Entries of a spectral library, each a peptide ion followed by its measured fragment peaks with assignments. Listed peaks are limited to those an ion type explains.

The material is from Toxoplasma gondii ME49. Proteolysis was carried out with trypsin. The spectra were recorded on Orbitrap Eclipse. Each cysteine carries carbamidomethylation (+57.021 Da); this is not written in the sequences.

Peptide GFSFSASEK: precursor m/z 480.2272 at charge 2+
productMz=84.0440; rel=39; assignment=imm. E-H2O
productMz=84.0804; rel=77; assignment=imm. K-NH3
productMz=102.0547; rel=32; assignment=imm. E
productMz=120.0806; rel=999; assignment=imm. F
productMz=129.1019; rel=125; assignment=y1-H2O
productMz=130.0859; rel=50; assignment=y1-NH3
productMz=147.1130; rel=124; assignment=y1
productMz=177.1024; rel=850; assignment=a2
productMz=205.0975; rel=178; assignment=b2
productMz=207.1128; rel=131; assignment=int. FS-CO
productMz=235.1089; rel=79; assignment=int. FS
productMz=258.1460; rel=60; assignment=y2-H2O
productMz=274.1188; rel=46; assignment=b3-H2O
productMz=276.1583; rel=44; assignment=y2
productMz=292.1318; rel=30; assignment=b3
productMz=363.1896; rel=132; assignment=y3
productMz=369.1801; rel=60; assignment=y7-H2O(2+)
productMz=416.2162; rel=32; assignment=y4-H2O
productMz=434.2256; rel=116; assignment=y4
productMz=521.2599; rel=327; assignment=y5
productMz=668.3286; rel=183; assignment=y6
productMz=684.3059; rel=49; assignment=b7
productMz=737.3478; rel=51; assignment=y7-H2O
productMz=755.3624; rel=551; assignment=y7
Match confidence: confident

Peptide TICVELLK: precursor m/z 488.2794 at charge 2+
productMz=84.0439; rel=51; assignment=imm. E-H2O
productMz=84.0803; rel=77; assignment=imm. K-NH3
productMz=86.0960; rel=357; assignment=imm. L/I
productMz=129.1020; rel=112; assignment=y1-H2O
productMz=133.0426; rel=81; assignment=imm. C(cam)
productMz=147.1129; rel=105; assignment=y1
productMz=187.1439; rel=999; assignment=a2
productMz=215.1389; rel=100; assignment=b2
productMz=232.1123; rel=87; assignment=int. CV-CO
productMz=260.1049; rel=86; assignment=int. CV
productMz=260.1970; rel=63; assignment=y2
productMz=274.1244; rel=58; assignment=int. IC
productMz=373.2819; rel=92; assignment=y3
productMz=389.1487; rel=180; assignment=int. CVE
productMz=502.2365; rel=130; assignment=int. ICVE
productMz=502.3236; rel=53; assignment=y4
productMz=601.3884; rel=126; assignment=y5
productMz=761.4219; rel=642; assignment=y6
Match confidence: confident

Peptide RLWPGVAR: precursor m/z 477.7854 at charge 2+
productMz=86.0959; rel=282; assignment=imm. L/I
productMz=112.0863; rel=155; assignment=imm. R-NH3
productMz=157.1076; rel=150; assignment=y1-H2O
productMz=158.0919; rel=172; assignment=y1-NH3
productMz=159.0919; rel=84; assignment=imm. W
productMz=175.1186; rel=698; assignment=y1
productMz=229.1291; rel=129; assignment=y2-NH3
productMz=250.1517; rel=64; assignment=y5(2+)
productMz=253.1660; rel=120; assignment=b2-NH3
productMz=270.1938; rel=55; assignment=b2
productMz=345.2256; rel=42; assignment=y3
productMz=402.2443; rel=59; assignment=y4
productMz=428.2768; rel=56; assignment=a3
productMz=439.2457; rel=43; assignment=b3-NH3
productMz=456.2703; rel=201; assignment=b3
productMz=468.7775; rel=73; assignment=precursor-H2O(2+)
productMz=469.2722; rel=999; assignment=precursor-NH3(2+)
productMz=482.2721; rel=122; assignment=y5-NH3
productMz=499.2978; rel=338; assignment=y5
productMz=610.3479; rel=204; assignment=b5
productMz=681.4184; rel=280; assignment=a6
productMz=685.3779; rel=357; assignment=y6
productMz=692.3835; rel=74; assignment=b6-NH3
productMz=709.4140; rel=267; assignment=b6
productMz=752.4562; rel=280; assignment=a7
productMz=763.4294; rel=53; assignment=b7-NH3
productMz=780.4483; rel=206; assignment=b7
productMz=798.4597; rel=440; assignment=y7
Match confidence: confident

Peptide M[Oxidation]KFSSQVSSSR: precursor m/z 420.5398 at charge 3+
productMz=101.0707; rel=60; assignment=imm. Q
productMz=112.0869; rel=23; assignment=imm. R-NH3
productMz=120.0806; rel=66; assignment=imm. F
productMz=147.0768; rel=29; assignment=int. SS-CO
productMz=158.0921; rel=67; assignment=y1-NH3
productMz=169.0970; rel=56; assignment=int. VS-H2O
productMz=175.0715; rel=36; assignment=int. SS
productMz=175.1190; rel=219; assignment=y1
productMz=187.1072; rel=44; assignment=int. VS
productMz=198.0868; rel=19; assignment=int. SQ-H2O
productMz=207.1127; rel=18; assignment=int. FS-CO
productMz=212.1399; rel=38; assignment=b2-CH4SO
productMz=216.0977; rel=20; assignment=int. SQ
productMz=218.6103; rel=21; assignment=y4(2+)
productMz=235.1082; rel=24; assignment=int. FS
productMz=245.1250; rel=94; assignment=y2-NH3
productMz=262.1514; rel=70; assignment=y2
productMz=276.1382; rel=77; assignment=b2
productMz=290.1331; rel=24; assignment=b5-H2O(2+)
productMz=323.1725; rel=22; assignment=y6-H2O(2+)
productMz=332.1576; rel=31; assignment=y3-NH3
productMz=349.1836; rel=208; assignment=y3
productMz=418.2052; rel=57; assignment=y4-H2O
productMz=423.2073; rel=69; assignment=b3
productMz=436.2163; rel=999; assignment=y4
productMz=450.2023; rel=32; assignment=int. FSSQ
productMz=492.2285; rel=20; assignment=b4-H2O
productMz=510.2394; rel=62; assignment=b4
productMz=517.2769; rel=37; assignment=y5-H2O
productMz=533.2719; rel=31; assignment=b5-CH4SO
productMz=534.2470; rel=26; assignment=b10-H2O(2+)
productMz=535.2850; rel=354; assignment=y5
productMz=579.2661; rel=43; assignment=b5-H2O
productMz=597.2721; rel=44; assignment=b5
productMz=646.3172; rel=69; assignment=y6-NH3
productMz=663.3442; rel=23; assignment=y6
productMz=708.3094; rel=21; assignment=b6-NH3
productMz=725.3314; rel=101; assignment=b6
Match confidence: confident

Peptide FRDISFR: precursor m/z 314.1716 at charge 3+
productMz=86.0964; rel=633; assignment=imm. L/I
productMz=88.0393; rel=37; assignment=imm. D
productMz=112.0869; rel=89; assignment=imm. R-NH3
productMz=120.0808; rel=999; assignment=imm. F
productMz=144.0811; rel=17; assignment=b2-NH3(2+)
productMz=152.5923; rel=16; assignment=b2(2+)
productMz=157.1088; rel=26; assignment=y1-H2O
productMz=158.0925; rel=157; assignment=y1-NH3
productMz=173.1287; rel=51; assignment=int. IS-CO
productMz=175.1192; rel=483; assignment=y1
productMz=201.1234; rel=68; assignment=int. IS
productMz=207.1130; rel=296; assignment=int. SF-CO
productMz=210.1058; rel=61; assignment=b3(2+)
productMz=235.1081; rel=62; assignment=int. SF
productMz=252.6504; rel=80; assignment=y4-H2O(2+)
productMz=272.1357; rel=121; assignment=int. RD
productMz=287.1506; rel=350; assignment=b2-NH3
productMz=304.1772; rel=138; assignment=b2
productMz=305.1618; rel=95; assignment=y2-NH3
productMz=322.1878; rel=356; assignment=y2
productMz=388.7050; rel=15; assignment=y6-NH3(2+)
productMz=391.2094; rel=40; assignment=a3
productMz=392.1937; rel=35; assignment=y3-NH3
productMz=397.2198; rel=49; assignment=y6(2+)
productMz=401.1939; rel=24; assignment=b3-H2O
productMz=402.1775; rel=33; assignment=b3-NH3
productMz=409.2194; rel=474; assignment=y3
productMz=419.2037; rel=536; assignment=b3
productMz=472.2513; rel=17; assignment=int. RDIS
productMz=504.2928; rel=61; assignment=y4-H2O
productMz=522.3032; rel=26; assignment=y4
productMz=532.2877; rel=37; assignment=b4
productMz=637.3312; rel=16; assignment=y5
Match confidence: confident